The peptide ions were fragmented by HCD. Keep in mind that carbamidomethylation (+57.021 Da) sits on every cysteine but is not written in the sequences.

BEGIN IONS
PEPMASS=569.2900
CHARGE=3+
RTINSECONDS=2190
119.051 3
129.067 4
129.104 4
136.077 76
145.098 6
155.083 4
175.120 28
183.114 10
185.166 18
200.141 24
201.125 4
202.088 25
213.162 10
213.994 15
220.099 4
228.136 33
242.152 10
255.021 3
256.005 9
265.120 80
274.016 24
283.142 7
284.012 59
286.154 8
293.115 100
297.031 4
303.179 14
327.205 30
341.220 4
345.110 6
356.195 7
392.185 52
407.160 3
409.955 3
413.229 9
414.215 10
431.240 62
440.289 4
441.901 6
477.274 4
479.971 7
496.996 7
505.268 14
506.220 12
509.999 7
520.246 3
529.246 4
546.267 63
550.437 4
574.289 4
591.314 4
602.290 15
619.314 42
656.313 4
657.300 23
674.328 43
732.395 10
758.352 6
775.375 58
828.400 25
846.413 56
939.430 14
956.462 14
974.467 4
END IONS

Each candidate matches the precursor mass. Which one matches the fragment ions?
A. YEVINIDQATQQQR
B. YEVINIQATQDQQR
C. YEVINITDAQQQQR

YEVINIQATQDQQR, labeled B. b and y ions matched: 9 for A, 13 for B and 9 for C.

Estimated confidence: 90%
Fragment matches:
mz,ion
136.08,imm. Y
175.12,y(1)
185.17,VI-CO internal
200.14,IN-CO internal
213.16,VI internal
228.14,IN internal
242.15,IQ internal
265.12,a(2)
286.15,y(2)-NH3
293.12,b(2)
303.18,y(2)
327.21,VIN internal
341.22,INI internal
356.20,NIQ internal
392.19,b(3)
413.23,y(3)-H2O
414.22,y(3)-NH3
431.24,y(3)
440.29,VINI internal
477.27,a(4)
505.27,b(4)
529.25,y(4)-NH3
546.27,y(4)
591.31,a(5)
602.29,b(5)-NH3
619.31,b(5)
656.31,y(5)-H2O
657.30,y(5)-NH3
674.33,y(5)
732.40,b(6)
758.35,y(6)-NH3
775.38,y(6)
828.40,y(7)-H2O
846.41,y(7)
956.46,y(8)-H2O
974.47,y(8)